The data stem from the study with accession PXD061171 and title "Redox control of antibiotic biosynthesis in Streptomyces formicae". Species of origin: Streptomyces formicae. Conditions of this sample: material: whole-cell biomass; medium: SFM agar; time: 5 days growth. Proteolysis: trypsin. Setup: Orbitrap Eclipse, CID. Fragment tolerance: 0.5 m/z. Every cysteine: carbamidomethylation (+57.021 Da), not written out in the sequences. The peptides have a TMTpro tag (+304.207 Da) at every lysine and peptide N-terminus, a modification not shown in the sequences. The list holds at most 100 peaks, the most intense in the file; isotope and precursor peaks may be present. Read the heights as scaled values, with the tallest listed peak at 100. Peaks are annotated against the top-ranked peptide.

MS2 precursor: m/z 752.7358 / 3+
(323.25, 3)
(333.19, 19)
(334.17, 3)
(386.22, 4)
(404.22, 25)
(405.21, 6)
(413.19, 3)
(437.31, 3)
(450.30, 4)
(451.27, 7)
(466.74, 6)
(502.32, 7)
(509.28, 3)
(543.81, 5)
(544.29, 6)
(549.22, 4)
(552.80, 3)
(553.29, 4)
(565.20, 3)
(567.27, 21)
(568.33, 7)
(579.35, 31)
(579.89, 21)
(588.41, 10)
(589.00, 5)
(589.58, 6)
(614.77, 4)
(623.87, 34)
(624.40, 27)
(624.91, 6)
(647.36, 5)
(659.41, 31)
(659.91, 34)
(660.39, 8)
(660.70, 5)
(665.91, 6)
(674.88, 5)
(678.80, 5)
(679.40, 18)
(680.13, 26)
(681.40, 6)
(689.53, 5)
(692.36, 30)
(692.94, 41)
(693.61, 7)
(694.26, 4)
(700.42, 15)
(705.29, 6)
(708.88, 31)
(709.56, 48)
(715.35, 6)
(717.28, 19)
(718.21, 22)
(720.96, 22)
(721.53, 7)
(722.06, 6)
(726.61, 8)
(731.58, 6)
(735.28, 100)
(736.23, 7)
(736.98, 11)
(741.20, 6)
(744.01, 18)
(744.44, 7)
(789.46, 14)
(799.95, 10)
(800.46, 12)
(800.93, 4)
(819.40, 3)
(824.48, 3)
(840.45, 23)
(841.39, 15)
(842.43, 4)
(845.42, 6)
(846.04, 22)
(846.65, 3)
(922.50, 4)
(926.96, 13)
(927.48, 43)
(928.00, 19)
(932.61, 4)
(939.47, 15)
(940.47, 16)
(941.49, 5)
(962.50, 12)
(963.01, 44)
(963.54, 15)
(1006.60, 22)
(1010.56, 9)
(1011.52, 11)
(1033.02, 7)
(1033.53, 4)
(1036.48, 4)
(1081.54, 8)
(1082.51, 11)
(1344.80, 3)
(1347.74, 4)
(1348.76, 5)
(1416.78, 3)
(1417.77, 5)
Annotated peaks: 333.19 y3, 386.22 y4-H2O, 404.22 y4, 405.21 y4 M+1, 567.27 y5, 568.33 y5 M+1, 579.35 b9-H2O^2+, 588.41 b9^2+, 623.87 b10^2+, 659.41 b11^2+, 708.88 b12^2+, 819.40 b5, 840.45 y7, 841.39 y7 M+1, 845.42 b14^2+, 927.48 b15^2+, 932.61 b6, 939.47 y8, 963.01 b16^2+, 1010.56 y9, 1081.54 y10, 1416.78 b12
Sequences that fit:
1. AESLNLATAAAVCLYASAR: probable
Modified residues: only the fixed ones | Formula: C91[13C]7H163N25[15N]2O31S | Cleavages seen: 9 of 18 | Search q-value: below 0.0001